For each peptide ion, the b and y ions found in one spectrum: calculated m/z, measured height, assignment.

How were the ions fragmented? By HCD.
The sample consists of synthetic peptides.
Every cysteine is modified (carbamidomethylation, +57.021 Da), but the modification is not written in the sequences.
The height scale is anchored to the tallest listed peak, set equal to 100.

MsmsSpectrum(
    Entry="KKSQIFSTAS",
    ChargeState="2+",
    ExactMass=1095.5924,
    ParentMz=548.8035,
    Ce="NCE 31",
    msms=[(106.050, 56, "y1"), (177.087, 100, "y2"), (257.197, 32, "b2"), (278.135, 24, "y3"), (366.724, 19, "b6(2+)"), (460.764, 21, "b8(2+)"), (496.282, 30, "b9(2+)"), (512.235, 29, "y5"), (585.372, 64, "b5"), (732.440, 88, "b6"), (819.472, 48, "b7"), (920.520, 67, "b8"), (991.557, 19, "b9")]
)

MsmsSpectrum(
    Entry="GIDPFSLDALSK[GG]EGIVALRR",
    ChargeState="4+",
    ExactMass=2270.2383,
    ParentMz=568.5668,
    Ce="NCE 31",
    msms=[(171.113, 27, "b2"), (175.119, 2, "y1"), (286.140, 16, "b3"), (392.761, 5, "y7(2+)"), (414.914, 5, "y10(3+)"), (452.609, 2, "y11(3+)"), (457.283, 7, "y8(2+)"), (476.288, 4, "y12(3+)"), (514.630, 2, "y13(3+)"), (552.325, 3, "y14(3+)"), (578.352, 6, "y9(2+)"), (581.336, 5, "y15(3+)"), (621.867, 30, "y10(2+)"), (630.358, 12, "y16(3+)"), (662.709, 75, "y17(3+)"), (678.410, 13, "y11(2+)"), (701.052, 21, "y18(3+)"), (713.928, 28, "y12(2+)"), (771.442, 59, "y13(2+)"), (827.984, 41, "y14(2+)"), (871.500, 100, "y15(2+)"), (945.034, 40, "y16(2+)")]
)

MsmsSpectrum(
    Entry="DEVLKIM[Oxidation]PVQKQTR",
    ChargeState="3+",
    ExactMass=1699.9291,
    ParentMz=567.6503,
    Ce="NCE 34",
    msms=[(175.119, 6, "y1"), (245.077, 100, "b2"), (266.664, 1, "y4(2+)"), (276.167, 5, "y2"), (344.145, 28, "b3"), (404.225, 13, "y3"), (423.225, 3, "b7(2+)"), (428.754, 19, "y7(2+)"), (457.229, 5, "b4"), (502.271, 14, "y8(2+)"), (532.320, 23, "y4"), (558.813, 17, "y9(2+)"), (622.861, 38, "y10(2+)"), (660.379, 45, "y5"), (679.403, 30, "y11(2+)"), (698.408, 8, "b6"), (713.392, 1, "b12(2+)"), (728.937, 11, "y12(2+)"), (759.447, 6, "y6"), (845.444, 7, "b7"), (856.500, 58, "y7"), (1003.535, 8, "y8"), (1116.619, 4, "y9")]
)

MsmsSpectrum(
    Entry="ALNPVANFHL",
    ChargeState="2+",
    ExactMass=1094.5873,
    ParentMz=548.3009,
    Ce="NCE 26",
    msms=[(132.102, 4, "y1"), (185.128, 30, "b2"), (269.161, 3, "y2"), (299.171, 27, "b3"), (350.692, 2, "y6(2+)"), (396.224, 2, "b4"), (399.219, 32, "y7(2+)"), (416.229, 2, "y3"), (456.240, 46, "y8(2+)"), (495.293, 1, "b5"), (530.272, 7, "y4"), (601.309, 17, "y5"), (700.378, 10, "y6"), (797.430, 100, "y7"), (911.473, 23, "y8")]
)

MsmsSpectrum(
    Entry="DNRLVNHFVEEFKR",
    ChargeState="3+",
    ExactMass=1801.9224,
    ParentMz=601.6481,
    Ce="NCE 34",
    msms=[(175.119, 64, "y1"), (230.077, 2, "b2"), (303.214, 4, "y2"), (354.687, 1, "y5(2+)"), (356.690, 2, "b6(2+)"), (386.178, 5, "b3"), (404.222, 4, "y6(2+)"), (425.220, 85, "b7(2+)"), (450.282, 16, "y3"), (477.756, 8, "y7(2+)"), (498.754, 29, "b8(2+)"), (499.262, 19, "b4"), (546.285, 12, "y8(2+)"), (548.288, 10, "b9(2+)"), (579.325, 24, "y4"), (598.331, 15, "b5"), (603.307, 3, "y9(2+)"), (612.810, 5, "b10(2+)"), (677.331, 4, "b11(2+)"), (708.367, 67, "y5"), (709.383, 17, "y11(2+)"), (712.374, 84, "b6"), (807.436, 100, "y6"), (849.433, 30, "b7"), (954.504, 43, "y7"), (1091.563, 2, "y8")]
)

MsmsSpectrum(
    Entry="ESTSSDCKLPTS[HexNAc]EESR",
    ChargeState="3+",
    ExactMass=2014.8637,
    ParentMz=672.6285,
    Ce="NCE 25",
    msms=[(217.082, 20, "b2"), (262.151, 30, "y2"), (318.130, 5, "b3"), (391.194, 11, "y3"), (504.719, 10, "b9(2+)"), (520.236, 13, "y4"), (705.332, 34, "y10(2+)"), (748.825, 31, "b12(2+)"), (762.846, 11, "y11(2+)"), (806.362, 68, "y12(2+)"), (810.348, 5, "y5"), (849.878, 29, "y13(2+)"), (895.346, 18, "b8"), (900.402, 44, "y14(2+)"), (911.395, 5, "y6"), (1008.430, 100, "b9")]
)

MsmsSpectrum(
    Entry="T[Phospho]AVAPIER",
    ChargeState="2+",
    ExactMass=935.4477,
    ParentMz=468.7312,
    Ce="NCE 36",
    msms=[(175.119, 28, "y1"), (253.058, 1, "b2"), (257.653, 17, "y4(2+)"), (293.171, 2, "y5(2+)"), (304.162, 4, "y2"), (352.127, 3, "b3"), (417.246, 5, "y3"), (514.298, 68, "y4"), (585.336, 100, "y5"), (684.404, 26, "y6"), (755.441, 21, "y7")]
)